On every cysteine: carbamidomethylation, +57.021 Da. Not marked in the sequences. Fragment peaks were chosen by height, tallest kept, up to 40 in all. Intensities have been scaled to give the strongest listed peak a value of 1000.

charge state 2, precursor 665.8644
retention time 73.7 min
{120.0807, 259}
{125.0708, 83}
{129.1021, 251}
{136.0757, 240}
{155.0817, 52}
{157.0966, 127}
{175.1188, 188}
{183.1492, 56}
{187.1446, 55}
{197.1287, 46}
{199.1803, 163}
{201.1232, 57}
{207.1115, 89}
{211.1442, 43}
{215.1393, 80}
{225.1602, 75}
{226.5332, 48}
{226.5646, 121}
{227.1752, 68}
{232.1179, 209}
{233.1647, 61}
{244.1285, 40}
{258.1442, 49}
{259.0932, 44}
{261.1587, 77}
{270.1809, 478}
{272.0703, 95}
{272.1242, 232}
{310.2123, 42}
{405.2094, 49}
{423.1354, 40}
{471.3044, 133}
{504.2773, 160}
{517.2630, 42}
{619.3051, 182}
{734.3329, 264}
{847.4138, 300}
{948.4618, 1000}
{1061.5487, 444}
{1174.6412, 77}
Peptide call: GVIITLDDVTER
Match confidence: 0.99
PTMs: none; Error: +0.2 ppm; Matched intensity: 65%; Bonds covered: 9 of 11; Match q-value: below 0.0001
Fragment annotation: y1 = 175.1188, y3 = 405.2094, y4 = 504.2773, y5 = 619.3051, y6 = 734.3329, y7 = 847.4138, y8 = 948.4618, y9 = 1061.5487, y10 = 1174.6412, b2 = 157.0966, b3 = 270.1809, a2 = 129.1021, internal IT-CO = 187.1446, internal IT-H2O = 197.1287, internal II-CO = 199.1803, internal VT = 201.1232, internal IT = 215.1393, internal II = 227.1752

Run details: In terms of species, the sample is from Fervidobacterium pennivorans DSM 9078. Recorded for this sample: strain: DSM 9078; genome: CP003260. The digestion used trypsin. The mass spectrometer used for acquisition was Orbitrap Exploris 480.